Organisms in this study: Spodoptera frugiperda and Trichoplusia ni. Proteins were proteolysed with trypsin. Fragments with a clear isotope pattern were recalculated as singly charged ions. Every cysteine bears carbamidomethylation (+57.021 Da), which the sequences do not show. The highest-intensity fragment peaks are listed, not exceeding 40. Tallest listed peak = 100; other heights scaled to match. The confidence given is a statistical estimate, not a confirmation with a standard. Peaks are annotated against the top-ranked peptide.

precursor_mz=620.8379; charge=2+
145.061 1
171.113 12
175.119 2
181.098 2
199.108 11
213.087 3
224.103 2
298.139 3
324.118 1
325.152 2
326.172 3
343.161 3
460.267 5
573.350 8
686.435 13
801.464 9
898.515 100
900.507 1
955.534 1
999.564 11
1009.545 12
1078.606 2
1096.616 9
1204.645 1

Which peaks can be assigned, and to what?
m/z 175.119: y_1 +R
m/z 460.267: y_3 +WV
m/z 573.350: y_4 +I
m/z 686.435: y_5 +I
m/z 801.464: y_6 +D
m/z 898.515: y_7 +P
m/z 999.564: y_8 +T
m/z 1096.616: y_9 +P
m/z 145.061: b_2 +GS
m/z 343.161: b_4 +PT
m/z 1078.606: y_9-H2O
m/z 224.103: b_3-H2O
m/z 325.152: b_4-H2O
m/z 171.113: int PT-CO
m/z 181.098: int PT-H2O
m/z 199.108: int PT
m/z 213.087: int PD
m/z 326.172: int PDI

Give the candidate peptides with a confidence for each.
GSPTPDIIWVR (confidence 0.99)

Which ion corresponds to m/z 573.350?
The ion at m/z 573.350 is y_4, corresponding to the last 4 residues (IWVR), charge 1+.

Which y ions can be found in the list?
y1, y3, y4, y5, y6, y7, y8 and y9.

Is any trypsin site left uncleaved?
Zero.